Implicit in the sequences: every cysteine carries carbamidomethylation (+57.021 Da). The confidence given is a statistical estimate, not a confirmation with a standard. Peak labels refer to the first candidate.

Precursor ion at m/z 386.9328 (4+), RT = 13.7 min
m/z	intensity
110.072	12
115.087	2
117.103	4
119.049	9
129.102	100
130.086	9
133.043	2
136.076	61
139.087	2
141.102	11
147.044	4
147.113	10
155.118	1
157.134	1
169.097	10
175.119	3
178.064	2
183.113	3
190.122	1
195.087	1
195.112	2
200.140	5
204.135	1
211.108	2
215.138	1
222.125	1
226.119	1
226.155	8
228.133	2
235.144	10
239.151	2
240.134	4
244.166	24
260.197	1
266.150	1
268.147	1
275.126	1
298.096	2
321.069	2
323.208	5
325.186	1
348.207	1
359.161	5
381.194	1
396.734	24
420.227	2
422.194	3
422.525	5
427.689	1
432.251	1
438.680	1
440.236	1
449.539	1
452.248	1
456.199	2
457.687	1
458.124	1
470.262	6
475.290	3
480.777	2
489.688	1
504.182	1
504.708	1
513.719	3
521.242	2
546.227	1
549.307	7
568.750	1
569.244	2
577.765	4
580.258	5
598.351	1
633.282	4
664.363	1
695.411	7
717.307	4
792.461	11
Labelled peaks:
110.072  imm(H)
129.102  y1-H2O
130.086  y1-NH3
133.043  imm(C(cam))
136.076  imm(Y)
147.113  y1
235.144  a2
260.197  y2
359.161  y5 2+
420.227  y3
427.689  y6 2+
456.199  y7 2+
458.124  int. HCC
504.708  y8-H2O 2+
513.719  y8 2+
568.750  y9-H2O 2+
569.244  y9-NH3 2+
577.765  y9 2+
580.258  y4
633.282  y10-NH3 2+
717.307  y5
Candidates:
1. YVQKDGHHCCLK (0.99)
Theoretical neutral mass: 1543.7024 Da; Precursor error: -0.2 ppm; Bond coverage: 9 of 11; Protein: Four and a half LIM domains protein 1 (FHL1, Q13642); Residues: 19-30; Observed mass: 1543.702 Da; Residues whose order the peaks leave open: Y1-Q3

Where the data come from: Organism(s): Homo sapiens. Recorded for this sample: material: prostate tissue; clinical group: benign prostatic hyperplasia. The sample was digested using trypsin. Precursors were fragmented using HCD; instrument: Q Exactive.